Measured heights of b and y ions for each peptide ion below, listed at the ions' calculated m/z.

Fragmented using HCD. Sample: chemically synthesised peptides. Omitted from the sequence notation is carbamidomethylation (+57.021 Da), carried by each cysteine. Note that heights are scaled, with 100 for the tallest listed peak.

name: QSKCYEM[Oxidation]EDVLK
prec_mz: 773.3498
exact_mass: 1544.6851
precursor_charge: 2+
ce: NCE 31
147.113/93 y(1), 216.098/20 b(2), 260.197/100 y(2), 344.193/12 b(3), 359.265/44 y(3), 474.292/28 y(4),
504.223/8 b(4), 536.707/4 b(8)^2+, 594.221/24 b(9)^2+, 601.757/4 y(9)^2+, 603.335/13 y(5), 643.755/4 b(10)^2+,
665.805/46 y(10)^2+, 667.287/7 b(5), 709.321/23 y(11)^2+, 750.370/26 y(6), 796.329/4 b(6), 879.413/23 y(7),
1042.476/44 y(8), 1072.407/5 b(8), 1187.434/9 b(9), 1202.507/51 y(9), 1286.503/8 b(10), 1330.602/10 y(10),
1399.587/4 b(11)
$$$$

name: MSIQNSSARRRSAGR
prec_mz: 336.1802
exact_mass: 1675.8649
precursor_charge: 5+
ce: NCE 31
175.119/12 y(1), 219.080/2 b(2), 232.140/1 y(2), 273.659/5 y(5)^2+, 303.178/3 y(3), 339.532/3 y(9)^3+,
351.710/2 y(6)^2+, 368.543/9 y(10)^3+, 390.210/8 y(4), 406.557/28 y(11)^3+, 429.895/11 b(11)^3+, 449.243/100 y(12)^3+,
486.938/7 y(13)^3+, 508.795/1 y(9)^2+, 546.311/1 y(5), 552.311/1 y(10)^2+, 609.332/1 y(11)^2+
$$$$

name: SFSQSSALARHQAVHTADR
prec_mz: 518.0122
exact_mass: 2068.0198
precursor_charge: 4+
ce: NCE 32
175.119/11 y(1), 235.108/20 b(2), 300.148/7 y(5)^2+, 361.183/2 y(3), 462.231/10 y(4), 482.596/3 y(13)^3+,
511.606/8 y(14)^3+, 517.760/13 y(9)^2+, 518.265/14 b(10)^2+, 540.617/32 y(15)^3+, 583.303/8 y(16)^3+, 595.810/3 y(10)^2+,
599.290/13 y(5), 612.314/49 y(17)^3+, 631.329/14 y(11)^2+, 661.337/2 y(18)^3+, 687.871/19 y(12)^2+, 698.358/4 y(6),
723.390/20 y(13)^2+, 766.906/31 y(14)^2+, 769.395/4 y(7), 810.422/100 y(15)^2+, 897.454/1 y(8)
$$$$

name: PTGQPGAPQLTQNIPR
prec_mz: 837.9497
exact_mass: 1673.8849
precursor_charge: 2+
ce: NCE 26
175.119/3 y(1), 199.108/16 b(2), 256.129/8 b(3), 272.172/25 y(2), 384.188/100 b(4), 385.256/3 y(3),
481.241/6 b(5), 499.299/5 y(4), 533.804/9 y(9)^2+, 538.262/4 b(6), 569.322/1 y(10)^2+, 609.299/39 b(7),
627.357/6 y(5), 646.359/49 y(12)^2+, 706.352/1 b(8), 710.389/1 y(13)^2+, 728.405/9 y(6), 738.900/2 y(14)^2+,
789.423/2 y(15)^2+, 834.410/2 b(9), 841.489/6 y(7), 947.495/2 b(10), 969.548/2 y(8), 1048.542/2 b(11),
1066.600/71 y(9), 1137.637/4 y(10), 1176.601/2 b(12), 1194.659/8 y(11), 1291.712/87 y(12), 1403.728/4 b(14),
1419.770/1 y(13), 1476.792/3 y(14)
$$$$

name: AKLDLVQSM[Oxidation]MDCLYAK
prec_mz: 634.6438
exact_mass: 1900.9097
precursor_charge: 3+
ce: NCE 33
147.113/100 y(1), 200.139/55 b(2), 218.150/63 y(2), 313.223/16 b(3), 381.213/66 y(3), 428.250/43 b(4),
494.297/17 y(4), 524.219/13 y(8)^2+, 541.334/62 b(5), 640.403/68 b(6), 654.328/51 y(5), 769.355/81 y(6),
855.493/13 b(8), 900.395/91 y(7), 1002.529/8 b(9), 1047.431/21 y(8), 1134.463/30 y(9)
$$$$

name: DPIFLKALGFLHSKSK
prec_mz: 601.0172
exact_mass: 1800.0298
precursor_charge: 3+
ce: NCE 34
147.113/39 y(1), 213.087/71 b(2), 234.145/31 y(2), 293.669/32 y(5)^2+, 326.171/61 b(3), 350.211/15 y(6)^2+,
362.240/13 y(3), 423.745/8 y(7)^2+, 449.272/44 y(4), 452.256/15 y(8)^2+, 473.239/29 b(4), 508.798/10 y(9)^2+,
544.317/26 y(10)^2+, 586.324/69 b(5), 586.331/69 y(5), 608.360/61 b(11)^2+, 608.364/61 y(11)^2+, 664.906/48 y(12)^2+,
676.890/2 b(12)^2+, 699.415/18 y(6), 714.419/4 b(6), 720.406/3 b(13)^2+, 738.440/100 y(13)^2+, 784.453/4 b(14)^2+,
785.456/8 b(7), 794.982/30 y(14)^2+, 827.969/2 b(15)^2+, 846.483/7 y(7), 903.505/30 y(8), 955.561/5 b(9),
1016.589/16 y(9), 1087.626/22 y(10), 1102.630/6 b(10), 1215.714/7 b(11), 1215.721/7 y(11)
$$$$

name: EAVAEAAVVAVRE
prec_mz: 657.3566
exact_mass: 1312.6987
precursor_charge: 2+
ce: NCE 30
148.060/4 y(1), 201.087/100 b(2), 300.155/57 b(3), 304.162/19 y(2), 371.193/24 b(4), 403.230/16 y(3),
474.267/49 y(4), 500.235/11 b(5), 557.317/1 y(11)^2+, 571.272/13 b(6), 573.336/69 y(5), 642.309/14 b(7),
672.404/61 y(6), 741.378/8 b(8), 743.441/87 y(7), 814.478/93 y(8), 840.446/2 b(9), 911.483/1 b(10),
943.521/67 y(9), 1014.558/84 y(10), 1113.626/12 y(11)
$$$$

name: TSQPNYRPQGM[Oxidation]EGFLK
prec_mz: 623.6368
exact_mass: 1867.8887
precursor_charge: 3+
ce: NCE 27
147.113/2 y(1), 189.087/5 b(2), 260.197/1 y(2), 317.146/2 b(3), 370.686/1 y(6)^2+, 399.197/1 y(7)^2+,
407.265/1 y(3), 464.287/1 y(4), 511.752/1 y(9)^2+, 528.241/1 b(5), 589.803/3 y(10)^2+, 593.329/1 y(5),
671.335/3 y(11)^2+, 703.312/1 b(12)^2+, 728.356/4 y(12)^2+, 776.882/100 y(13)^2+, 797.386/1 y(7), 805.357/1 b(14)^2+,
840.912/7 y(14)^2+, 847.406/1 b(7), 884.428/2 y(15)^2+, 925.445/1 y(8), 1022.498/1 y(9)
$$$$

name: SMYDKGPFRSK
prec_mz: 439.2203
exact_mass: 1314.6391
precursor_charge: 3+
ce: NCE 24
147.113/1 y(1), 219.080/7 b(2), 234.145/1 y(2), 317.687/1 y(5)^2+, 346.198/2 y(6)^2+, 382.143/1 b(3),
390.246/1 y(3), 467.759/7 y(8)^2+, 497.170/1 b(4), 537.314/1 y(4), 541.758/1 b(9)^2+, 549.291/100 y(9)^2+,
585.274/1 b(10)^2+, 614.811/12 y(10)^2+, 634.367/2 y(5), 682.286/1 b(6), 691.389/6 y(6), 819.484/1 y(7),
934.510/1 y(8)
$$$$

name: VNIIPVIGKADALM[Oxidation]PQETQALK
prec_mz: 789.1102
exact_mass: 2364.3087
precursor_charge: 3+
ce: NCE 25
147.113/1 y(1), 214.119/30 b(2), 260.197/1 y(2), 327.203/51 b(3), 331.234/1 y(3), 440.287/12 b(4),
457.751/4 y(8)^2+, 459.293/1 y(4), 531.268/1 y(9)^2+, 560.340/1 y(5), 636.408/1 b(6), 689.383/1 y(6),
716.361/1 y(13)^2+, 780.409/2 y(14)^2+, 808.919/4 y(15)^2+, 865.461/3 y(16)^2+, 914.494/18 y(8), 914.995/1 y(17)^2+,
963.522/100 y(18)^2+, 1020.064/11 y(19)^2+, 1061.530/9 y(9), 1076.606/5 y(20)^2+, 1174.614/1 y(10), 1191.710/1 b(12),
1245.651/2 y(11), 1360.678/2 y(12), 1431.715/2 y(13), 1451.829/1 b(14), 1616.831/1 y(15)
$$$$